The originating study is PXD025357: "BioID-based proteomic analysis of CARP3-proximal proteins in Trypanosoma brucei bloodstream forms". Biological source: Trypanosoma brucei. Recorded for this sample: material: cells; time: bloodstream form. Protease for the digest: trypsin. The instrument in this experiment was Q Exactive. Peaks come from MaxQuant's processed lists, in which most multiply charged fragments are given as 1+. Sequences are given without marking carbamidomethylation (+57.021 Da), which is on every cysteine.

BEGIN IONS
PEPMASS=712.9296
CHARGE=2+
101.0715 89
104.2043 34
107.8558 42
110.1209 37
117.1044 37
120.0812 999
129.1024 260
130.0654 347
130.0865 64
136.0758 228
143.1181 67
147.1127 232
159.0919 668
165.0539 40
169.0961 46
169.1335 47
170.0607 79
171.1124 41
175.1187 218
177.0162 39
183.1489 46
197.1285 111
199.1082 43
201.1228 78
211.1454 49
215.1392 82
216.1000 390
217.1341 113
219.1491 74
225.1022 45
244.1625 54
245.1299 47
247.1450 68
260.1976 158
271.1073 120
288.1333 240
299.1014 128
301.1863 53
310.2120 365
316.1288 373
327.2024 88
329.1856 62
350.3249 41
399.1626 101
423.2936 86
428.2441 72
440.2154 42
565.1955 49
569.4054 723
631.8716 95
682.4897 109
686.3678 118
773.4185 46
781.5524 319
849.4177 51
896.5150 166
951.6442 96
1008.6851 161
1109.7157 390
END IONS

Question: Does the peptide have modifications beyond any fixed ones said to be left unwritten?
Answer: No modification to report.

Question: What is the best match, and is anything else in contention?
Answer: WETGGIVIPVILK
How sure: 99%
Also possible: none

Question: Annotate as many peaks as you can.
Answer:
569.41 → y5
159.09 → imm. W
216.10 → int. TGG
1109.72 → y11
316.13 → b2
310.21 → int. VIP
781.55 → y7
129.10 → y1-H2O
288.13 → a2
147.11 → y1
1008.69 → y10
260.20 → y2
197.13 → int. PV
682.49 → y6
399.16 → b3-H2O
951.64 → y9
327.20 → int. GGIV
423.29 → int. IVIP
143.12 → int. GI-CO
130.09 → y1-NH3
211.15 → int. IP
169.13 → int. PV-CO
183.15 → int. IP-CO
171.11 → int. GI

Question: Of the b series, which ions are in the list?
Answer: b2.

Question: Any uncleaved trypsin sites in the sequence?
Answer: None.

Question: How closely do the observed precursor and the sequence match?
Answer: The expected m/z is 712.9292, making the error +0.5 ppm.